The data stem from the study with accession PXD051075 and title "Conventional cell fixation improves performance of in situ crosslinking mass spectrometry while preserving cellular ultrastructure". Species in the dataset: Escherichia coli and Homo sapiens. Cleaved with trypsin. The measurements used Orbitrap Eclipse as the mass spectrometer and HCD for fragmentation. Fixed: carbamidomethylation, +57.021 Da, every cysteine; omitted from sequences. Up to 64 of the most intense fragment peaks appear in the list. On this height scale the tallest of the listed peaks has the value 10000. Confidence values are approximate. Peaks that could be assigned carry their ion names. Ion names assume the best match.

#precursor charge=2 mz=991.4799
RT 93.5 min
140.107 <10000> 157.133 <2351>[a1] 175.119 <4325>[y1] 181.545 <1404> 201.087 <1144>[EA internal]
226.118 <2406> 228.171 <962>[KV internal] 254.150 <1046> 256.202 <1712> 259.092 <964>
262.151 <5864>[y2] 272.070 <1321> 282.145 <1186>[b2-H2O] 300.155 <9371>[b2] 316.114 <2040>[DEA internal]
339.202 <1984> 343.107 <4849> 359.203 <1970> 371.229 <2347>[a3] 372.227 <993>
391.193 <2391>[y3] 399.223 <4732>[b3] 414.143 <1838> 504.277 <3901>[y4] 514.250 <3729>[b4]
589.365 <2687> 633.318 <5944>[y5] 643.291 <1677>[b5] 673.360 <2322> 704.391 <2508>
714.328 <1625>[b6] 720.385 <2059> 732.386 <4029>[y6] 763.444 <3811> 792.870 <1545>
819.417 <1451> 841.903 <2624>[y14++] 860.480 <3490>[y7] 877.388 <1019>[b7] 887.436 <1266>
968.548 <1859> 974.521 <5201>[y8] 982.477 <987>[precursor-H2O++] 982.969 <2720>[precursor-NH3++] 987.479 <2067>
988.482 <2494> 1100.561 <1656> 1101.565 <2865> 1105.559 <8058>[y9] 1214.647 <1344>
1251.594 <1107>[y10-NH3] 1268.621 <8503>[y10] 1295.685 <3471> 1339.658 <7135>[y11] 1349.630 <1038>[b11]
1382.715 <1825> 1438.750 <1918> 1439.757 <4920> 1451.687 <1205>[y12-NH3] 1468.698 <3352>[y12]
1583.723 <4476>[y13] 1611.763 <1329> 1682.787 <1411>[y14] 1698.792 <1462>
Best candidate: [+56.0262]-KDVDEAYMNKVELESR (75%); K[+56.0262]DVDEAYMNKVELESR (10%)
The peaks do not settle the modification site.
From protein: Keratin, type II cytoskeletal 8 (KRT8, P05787)
Position in protein: 198-213